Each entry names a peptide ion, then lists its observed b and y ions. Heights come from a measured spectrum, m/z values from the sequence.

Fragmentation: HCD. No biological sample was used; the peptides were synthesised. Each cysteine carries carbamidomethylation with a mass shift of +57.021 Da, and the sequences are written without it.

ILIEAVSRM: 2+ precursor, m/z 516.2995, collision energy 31
[150.058, 3] y1
[227.175, 77] b2
[306.159, 2] y2
[340.259, 7] b3
[393.191, 11] y3
[403.215, 11] y7^2
[459.758, 1] y8^2
[469.302, 3] b4
[492.260, 17] y4
[540.339, 1] b5
[563.297, 51] y5
[692.340, 79] y6
[805.424, 100] y7
[918.508, 15] y8

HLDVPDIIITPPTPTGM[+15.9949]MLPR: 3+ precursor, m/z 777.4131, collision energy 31
[175.119, 4] y1
[251.150, 8] b2
[272.172, 3] y2
[366.177, 9] b3
[395.708, 5] b7^2
[411.204, 1] y7^2
[452.250, 8] b8^2
[459.730, 12] y8^2
[465.246, 27] b4
[510.254, 4] y9^2
[558.781, 5] y10^2
[559.316, 4] b10^2
[607.307, 100] y11^2
[657.831, 1] y12^2
[677.325, 22] b6
[720.353, 4] y6
[790.409, 55] b7
[821.401, 2] y7
[903.493, 47] b8
[918.454, 17] y8
[1016.578, 9] b9
[1019.501, 5] y9
[1116.554, 19] y10
[1213.607, 34] y11
[1314.654, 7] y12
[1427.739, 1] y13

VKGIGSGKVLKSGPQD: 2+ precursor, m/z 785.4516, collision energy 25
[228.171, 11] b2
[359.156, 26] y3
[398.276, 8] b4
[503.210, 24] y5
[542.330, 7] b6
[631.305, 22] y6
[671.870, 100] y14^2
[718.933, 56] b15^2
[727.446, 18] b8
[735.917, 22] y15^2
[744.389, 13] y7
[826.515, 16] b9
[843.457, 17] y8
[939.599, 17] b10
[1028.573, 10] y10
[1067.693, 23] b11
[1115.605, 9] y11
[1154.726, 10] b12
[1172.627, 39] y12
[1342.733, 18] y14

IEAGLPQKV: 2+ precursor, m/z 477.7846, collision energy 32
[118.086, 1] y1
[243.134, 56] b2
[246.181, 29] y2
[314.171, 5] b3
[371.193, 11] b4
[374.240, 4] y3
[471.293, 100] y4
[484.277, 3] b5
[584.377, 5] y5
[641.398, 13] y6
[712.435, 64] y7
[841.478, 25] y8

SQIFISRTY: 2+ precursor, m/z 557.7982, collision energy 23
[182.081, 8] y1
[216.098, 100] b2
[283.129, 8] y2
[329.182, 42] b3
[416.737, 2] b7^2
[439.230, 6] y3
[450.253, 7] y7^2
[467.261, 2] b8^2
[476.250, 14] b4
[514.282, 1] y8^2
[526.262, 34] y4
[589.334, 6] b5
[639.346, 38] y5
[676.366, 2] b6
[786.414, 97] y6
[832.468, 8] b7
[899.499, 76] y7
[933.515, 4] b8

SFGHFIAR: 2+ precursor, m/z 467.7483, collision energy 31
[175.119, 21] y1
[235.108, 16] b2
[246.156, 13] y2
[292.129, 3] b3
[322.187, 70] y5^2
[350.698, 59] y6^2
[359.240, 31] y3
[424.232, 26] y7^2
[429.188, 11] b4
[506.309, 100] y4
[576.257, 6] b5
[643.367, 21] y5
[689.341, 3] b6
[700.389, 99] y6
[760.378, 1] b7
[847.457, 4] y7